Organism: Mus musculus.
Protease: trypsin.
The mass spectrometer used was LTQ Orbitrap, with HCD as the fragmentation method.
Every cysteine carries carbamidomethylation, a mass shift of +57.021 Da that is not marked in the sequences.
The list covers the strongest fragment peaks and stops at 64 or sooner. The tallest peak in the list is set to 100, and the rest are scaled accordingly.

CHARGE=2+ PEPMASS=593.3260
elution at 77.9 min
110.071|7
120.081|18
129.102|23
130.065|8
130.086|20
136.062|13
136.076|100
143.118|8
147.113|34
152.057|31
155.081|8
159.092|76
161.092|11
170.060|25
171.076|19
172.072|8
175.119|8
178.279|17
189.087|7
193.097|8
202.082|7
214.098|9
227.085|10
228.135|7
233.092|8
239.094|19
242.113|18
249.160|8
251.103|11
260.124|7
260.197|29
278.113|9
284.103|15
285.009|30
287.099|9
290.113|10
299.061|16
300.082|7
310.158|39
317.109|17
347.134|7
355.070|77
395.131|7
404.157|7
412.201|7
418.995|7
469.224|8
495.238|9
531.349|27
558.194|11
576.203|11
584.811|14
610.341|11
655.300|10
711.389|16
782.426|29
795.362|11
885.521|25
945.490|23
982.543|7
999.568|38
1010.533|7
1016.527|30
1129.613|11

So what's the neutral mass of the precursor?
1184.637 Da, from (m/z − 1.00728) × 2.

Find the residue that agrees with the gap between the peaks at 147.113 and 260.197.
Measured gap 113.084 versus residue mass 113.084: a match to leucine or isoleucine (L/I).

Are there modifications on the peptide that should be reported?
Yes. The peptide carries the following: biotinylation on K3.

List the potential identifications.
WNK[Biotin]GTILK - 0.90

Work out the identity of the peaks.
[(129.102, "y1-H2O"), (130.086, "y1-NH3"), (147.113, "y1"), (159.092, "immonium W"), (260.197, "y2"), (284.103, "b2-NH3"), (531.349, "y5"), (584.811, "parent-NH3^2"), (655.300, "b3"), (795.362, "b5-H2O"), (885.521, "y6"), (982.543, "y7-NH3"), (999.568, "y7")]

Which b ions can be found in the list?
b3.

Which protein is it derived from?
Transcription factor E3 (Tfe3, Q64092), residues 382 to 389 (not unique: other genes encoding it, 3).